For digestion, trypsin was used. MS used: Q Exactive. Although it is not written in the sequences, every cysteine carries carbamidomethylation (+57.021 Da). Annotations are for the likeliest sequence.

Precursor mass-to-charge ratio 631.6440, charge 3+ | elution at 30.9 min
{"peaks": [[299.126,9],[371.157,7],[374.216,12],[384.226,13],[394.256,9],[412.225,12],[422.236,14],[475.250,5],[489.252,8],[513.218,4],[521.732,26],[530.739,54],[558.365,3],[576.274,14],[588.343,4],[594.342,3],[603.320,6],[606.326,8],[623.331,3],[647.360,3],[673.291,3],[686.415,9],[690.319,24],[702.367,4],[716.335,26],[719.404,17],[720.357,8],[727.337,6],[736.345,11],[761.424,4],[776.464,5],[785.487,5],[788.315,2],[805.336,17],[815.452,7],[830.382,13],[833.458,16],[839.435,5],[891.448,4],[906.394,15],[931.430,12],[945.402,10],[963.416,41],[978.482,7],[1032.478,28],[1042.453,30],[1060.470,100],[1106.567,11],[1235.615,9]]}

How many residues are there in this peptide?
Number of residues: 20.

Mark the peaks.
- 371.16: internal-PGTD
- 374.22: y3
- 521.73: y10-H2O²⁺
- 530.74: y10²⁺
- 576.27: y5
- 606.33: b7
- 673.29: y6-NH3
- 690.32: y6
- 727.34: y15-H2O²⁺
- 736.35: y15²⁺
- 788.32: y7-NH3
- 815.45: b10-H2O
- 833.46: b10
- 906.39: y8
- 945.40: y9-H2O
- 963.42: y9
- 1042.45: y10-H2O
- 1060.47: y10

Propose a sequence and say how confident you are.
GGPPLPSGGLPGTDNSDQAR
Probability: 99%
Next best: none

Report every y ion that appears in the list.
y3, y5, y6, y8, y9, y10 and y15.